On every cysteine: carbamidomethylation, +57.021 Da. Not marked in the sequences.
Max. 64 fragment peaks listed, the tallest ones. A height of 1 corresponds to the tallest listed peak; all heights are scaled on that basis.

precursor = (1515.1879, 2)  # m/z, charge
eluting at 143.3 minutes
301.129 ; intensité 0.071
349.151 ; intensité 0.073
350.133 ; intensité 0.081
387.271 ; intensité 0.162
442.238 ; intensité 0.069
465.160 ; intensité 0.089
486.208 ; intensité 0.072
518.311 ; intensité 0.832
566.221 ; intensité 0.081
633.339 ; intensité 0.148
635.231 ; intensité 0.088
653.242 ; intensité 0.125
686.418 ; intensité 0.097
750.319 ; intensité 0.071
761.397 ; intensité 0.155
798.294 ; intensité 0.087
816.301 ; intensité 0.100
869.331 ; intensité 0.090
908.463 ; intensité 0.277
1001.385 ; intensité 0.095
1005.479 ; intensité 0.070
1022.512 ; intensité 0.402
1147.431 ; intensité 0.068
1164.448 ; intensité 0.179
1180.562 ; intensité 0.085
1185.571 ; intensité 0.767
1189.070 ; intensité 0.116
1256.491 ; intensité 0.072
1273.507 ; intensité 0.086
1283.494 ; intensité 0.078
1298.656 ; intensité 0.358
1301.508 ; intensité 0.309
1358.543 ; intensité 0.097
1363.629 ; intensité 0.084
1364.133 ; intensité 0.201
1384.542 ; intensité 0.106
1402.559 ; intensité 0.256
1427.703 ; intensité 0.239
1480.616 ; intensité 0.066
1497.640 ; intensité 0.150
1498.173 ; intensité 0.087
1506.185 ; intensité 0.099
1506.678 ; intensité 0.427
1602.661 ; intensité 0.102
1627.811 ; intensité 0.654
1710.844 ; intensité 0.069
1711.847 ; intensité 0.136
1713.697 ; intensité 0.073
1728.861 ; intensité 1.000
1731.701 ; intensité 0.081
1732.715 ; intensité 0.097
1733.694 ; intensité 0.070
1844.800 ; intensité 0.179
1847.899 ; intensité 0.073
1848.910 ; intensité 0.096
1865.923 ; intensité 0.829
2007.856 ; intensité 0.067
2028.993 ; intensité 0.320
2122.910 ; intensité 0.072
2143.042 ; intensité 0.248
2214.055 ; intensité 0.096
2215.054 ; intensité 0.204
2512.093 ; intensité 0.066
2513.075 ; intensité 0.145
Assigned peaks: 387.271 (y3), 518.311 (y4), 633.339 (y5), 761.397 (y6), 908.463 (y7), 1022.512 (y8), 1185.571 (y9), 1298.656 (y10), 1427.703 (y11), 1627.811 (y13), 1728.861 (y14), 1865.923 (y15), 2028.993 (y16), 2143.042 (y17), 2214.055 (y18), 1189.070 (y19²⁺), 1363.629 (y22²⁺), 653.242 (b6), 816.301 (b7), 1001.385 (b9), 1164.448 (b10), 1301.508 (b11), 1402.559 (b12), 1602.661 (b14), 1731.701 (b15), 1844.800 (b16), 2007.856 (b17), 1005.479 (y8-NH3), 1710.844 (y14-H2O), 1711.847 (y14-NH3), 1847.899 (y15-H2O), 1848.910 (y15-NH3), 1180.562 (y19-NH3²⁺), 635.231 (b6-H2O), 798.294 (b7-H2O), 869.331 (b8-H2O), 1147.431 (b10-NH3), 1283.494 (b11-H2O), 1384.542 (b12-H2O), 1497.640 (b13-H2O), 1713.697 (b15-H2O), 1273.507 (a11), 1506.185 (precursor-H2O²⁺), 1506.678 (precursor-NH3²⁺), 301.129 (int(YH)), 349.151 (int(YAN)), 350.133 (int(DSF)), 465.160 (int(DSFD)), 486.208 (int(ANYH)), 1364.133 (y22²⁺ 13C), 1732.715 (b15 13C), 2215.054 (y18 13C)
Proposed sequence: STDSFDYANYHTISEIYNFQDMLVR
Confidence: firm, 99%
Mods: none; Formula: C135H193N33O45S; Theoretical neutral mass: 3028.3549 Da; Error: +2.1 ppm; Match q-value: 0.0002; Protein: Carboxypeptidase A1 (CPA1, A0A671V097); Protein's organism: Sparus aurata; Residues whose order the peaks leave open: S1-D3, S4-D6, I13-S14, L23-R25

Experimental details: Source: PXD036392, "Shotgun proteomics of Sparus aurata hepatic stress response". The sample was prepared from Sparus aurata. Cleavage enzyme: trypsin. Spectrometer: Q Exactive.